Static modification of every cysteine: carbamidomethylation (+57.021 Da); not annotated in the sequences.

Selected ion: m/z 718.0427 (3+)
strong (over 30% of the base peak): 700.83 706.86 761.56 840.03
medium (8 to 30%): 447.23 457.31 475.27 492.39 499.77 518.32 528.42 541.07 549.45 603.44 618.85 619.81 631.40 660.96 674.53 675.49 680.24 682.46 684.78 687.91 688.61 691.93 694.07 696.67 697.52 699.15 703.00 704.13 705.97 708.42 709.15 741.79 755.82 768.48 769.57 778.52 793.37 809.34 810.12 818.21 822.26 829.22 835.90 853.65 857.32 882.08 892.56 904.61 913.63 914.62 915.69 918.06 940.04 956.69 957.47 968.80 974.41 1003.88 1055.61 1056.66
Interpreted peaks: {"y(5)": 447.23, "y(6)": 518.32, "y(7)": 631.40, "y(8)": 778.52, "y(9)": 892.56, "y(10)": 1055.61, "y(10)++": 528.42, "y(13)++": 706.86, "b(9)++": 549.45, "b(11)++": 687.91, "b(12)++": 761.56, "b(13)++": 818.21, "b(14)++": 853.65, "b(18)++": 1003.88, "y(10) isotope": 1056.66}
Top hit: [Carbamyl]-RAKDINQEVYNFLATAGAK (65%); alternatively RAK[Carbamyl]DINQEVYNFLATAGAK (5%)
These differ only in where the modification sits.

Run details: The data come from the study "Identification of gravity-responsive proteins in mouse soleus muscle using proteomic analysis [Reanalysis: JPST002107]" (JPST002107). Organism of origin: Mus musculus. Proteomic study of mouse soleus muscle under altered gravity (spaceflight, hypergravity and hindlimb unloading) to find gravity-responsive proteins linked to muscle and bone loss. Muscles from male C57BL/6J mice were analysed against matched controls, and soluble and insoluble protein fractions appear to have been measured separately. Proteins were cut into peptides with trypsin. For these measurements the instrument was LTQ Orbitrap Elite and fragmentation was done by CID. Fragment m/z values are accurate only to about 0.5.